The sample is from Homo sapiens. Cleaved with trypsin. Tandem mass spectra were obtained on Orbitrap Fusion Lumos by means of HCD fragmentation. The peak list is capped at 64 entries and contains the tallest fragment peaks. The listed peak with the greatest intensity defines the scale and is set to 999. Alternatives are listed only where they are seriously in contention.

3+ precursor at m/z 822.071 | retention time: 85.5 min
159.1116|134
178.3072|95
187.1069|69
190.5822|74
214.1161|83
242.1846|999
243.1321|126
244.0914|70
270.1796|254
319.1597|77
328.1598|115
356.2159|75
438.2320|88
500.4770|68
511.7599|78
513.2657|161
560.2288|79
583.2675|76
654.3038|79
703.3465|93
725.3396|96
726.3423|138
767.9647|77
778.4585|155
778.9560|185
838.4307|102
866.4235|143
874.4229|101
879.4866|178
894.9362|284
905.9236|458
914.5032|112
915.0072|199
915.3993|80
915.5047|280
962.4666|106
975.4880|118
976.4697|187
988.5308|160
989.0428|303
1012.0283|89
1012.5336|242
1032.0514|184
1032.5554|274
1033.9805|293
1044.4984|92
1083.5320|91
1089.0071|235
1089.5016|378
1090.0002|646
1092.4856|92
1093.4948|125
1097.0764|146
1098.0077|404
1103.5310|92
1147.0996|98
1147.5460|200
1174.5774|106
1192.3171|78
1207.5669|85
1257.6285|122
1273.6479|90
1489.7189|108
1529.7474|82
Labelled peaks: a2 at 242.1846; int LE at 243.1321; int QD at 244.0914; b2 at 270.1796; y3 at 319.1597; b4 at 513.2657; y5 at 583.2675; y6 at 654.3038; y7 at 725.3396; y8 at 838.4307; y16(2+) at 866.4235; y17(2+) at 894.9362; y18(2+) at 976.4697; y19(2+) at 1033.9805; b9-H2O at 1044.4984; y20-H2O(2+) at 1089.0071; y20-NH3(2+) at 1089.5016; y20-NH3(2+) 13C at 1090.0002; y20(2+) at 1098.0077; y10 at 1103.5310; y21(2+) at 1147.5460; y11 at 1174.5774; y12 at 1273.6479; b13 at 1489.7189
Peptide call: [+57.0215]-LVQDYGLESEVAQHLAATYGDK (0.75)
Precursor neutral mass: 2463.191 Da